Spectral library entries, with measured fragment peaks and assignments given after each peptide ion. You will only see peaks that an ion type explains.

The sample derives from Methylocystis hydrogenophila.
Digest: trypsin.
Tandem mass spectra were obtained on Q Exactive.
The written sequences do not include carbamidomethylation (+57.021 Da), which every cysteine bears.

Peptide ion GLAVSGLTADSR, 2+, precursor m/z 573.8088
86.097 0.39 "immonium L/I"
143.118 0.53 "a2"
171.113 0.58 "b2"
175.119 0.09 "y1"
242.150 0.77 "b3"
258.145 0.11 "AVS internal"
262.151 0.38 "y2"
448.213 0.06 "y4"
549.262 0.22 "y5"
662.347 0.08 "y6"
719.368 0.37 "y7"
788.390 0.06 "y8-18"
806.400 1.00 "y8"
905.469 0.21 "y9"
976.507 0.15 "y10"
Confidence: confident

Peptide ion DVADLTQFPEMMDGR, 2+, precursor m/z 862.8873
120.081 0.17 "immonium F"
175.119 0.10 "y1"
187.072 0.03 "AD internal"
187.108 0.42 "a2"
215.103 0.50 "b2"
229.118 0.10 "DL internal"
230.114 0.05 "TQ internal"
232.141 0.70 "y2"
286.139 0.17 "b3"
300.155 0.03 "ADL internal"
347.165 0.24 "y3"
401.165 0.31 "b4"
478.209 0.05 "y4"
486.255 0.10 "a5"
514.251 0.16 "b5"
597.289 0.03 "b6-18"
609.251 0.09 "y5"
615.298 0.10 "b6"
738.298 0.04 "y6"
835.344 1.00 "y7"
890.432 0.08 "b8"
982.409 0.51 "y8"
1093.448 0.10 "y9-17"
1110.469 0.24 "y9"
1211.517 0.41 "y10"
1324.606 0.03 "y11"
1439.641 0.11 "y12"
Confidence: confident

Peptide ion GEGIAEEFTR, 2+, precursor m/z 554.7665
84.045 0.03 "immonium E-18"
86.097 0.45 "immonium L/I"
102.056 0.04 "immonium E"
120.081 0.04 "immonium F"
143.118 0.36 "GI-28 internal"
159.076 0.22 "a2"
171.113 0.07 "GI internal"
175.119 0.08 "y1"
187.071 0.27 "b2"
201.087 0.03 "AE internal"
226.082 0.02 "b3-18"
244.093 0.34 "b3"
259.141 0.03 "y2-17"
276.167 0.07 "y2"
423.235 0.10 "y3"
545.761 0.07 "precursor-18(2+)"
552.279 0.18 "y4"
681.320 0.27 "y5"
752.357 1.00 "y6"
865.437 0.05 "y7"
922.462 0.29 "y8"
Confidence: confident

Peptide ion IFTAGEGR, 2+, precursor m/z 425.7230
74.061 0.04 "immonium T"
84.045 0.06 "immonium E-18"
86.097 1.00 "immonium L/I"
120.081 0.74 "immonium F"
175.119 0.10 "y1"
232.140 0.11 "y2"
233.165 0.71 "a2"
261.160 0.16 "b2"
360.177 0.16 "y7-18(2+)"
416.720 0.04 "precursor-18(2+)"
418.204 0.16 "y4"
489.242 0.20 "y5"
590.290 0.66 "y6"
719.349 0.05 "y7-18"
737.362 0.10 "y7"
Confidence: confident

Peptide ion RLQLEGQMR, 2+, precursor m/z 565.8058
84.045 0.09 "immonium E-18"
86.097 0.27 "immonium L/I"
101.071 0.10 "immonium Q"
102.055 0.07 "immonium E"
104.053 0.36 "immonium M"
112.087 0.08 "immonium R-17"
157.109 0.08 "y1-18"
158.092 0.11 "y1-17"
175.119 0.41 "y1"
289.132 0.07 "y2-17"
491.242 0.14 "y4"
556.810 0.09 "precursor-18(2+)"
557.296 1.00 "precursor-17(2+)"
640.378 0.14 "b5"
825.460 0.12 "b7"
861.436 0.08 "y7"
956.491 0.08 "b8"
974.504 0.12 "y8"
Confidence: confident

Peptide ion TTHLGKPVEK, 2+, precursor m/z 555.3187
84.045 0.12 "immonium E-18"
84.081 0.27 "immonium K-17"
86.097 0.10 "immonium L/I"
110.072 0.72 "immonium H"
129.102 0.44 "y1-18"
130.086 0.23 "y1-17"
147.113 0.31 "y1"
175.108 0.11 "a2"
203.104 0.11 "b2"
223.156 0.07 "HL-28 internal"
239.115 0.07 "TH internal"
251.150 0.19 "HL internal"
258.146 0.18 "y2-18"
276.155 0.15 "y2"
322.151 0.16 "b3-18"
340.162 0.47 "b3"
445.270 0.12 "y8-18(2+)"
453.244 0.13 "b4"
454.272 1.00 "y8(2+)"
472.277 0.29 "y4"
482.269 0.07 "b9(2+)"
504.798 0.13 "y9(2+)"
505.299 0.15 "y9(2+) M+1"
510.269 0.07 "b5"
546.316 0.10 "precursor-18(2+)"
546.817 0.10 "precursor-18(2+) M+1"
657.394 0.52 "y6"
770.477 0.49 "y7"
834.489 0.10 "b8"
907.534 0.15 "y8"
963.525 0.08 "b9"
Confidence: confident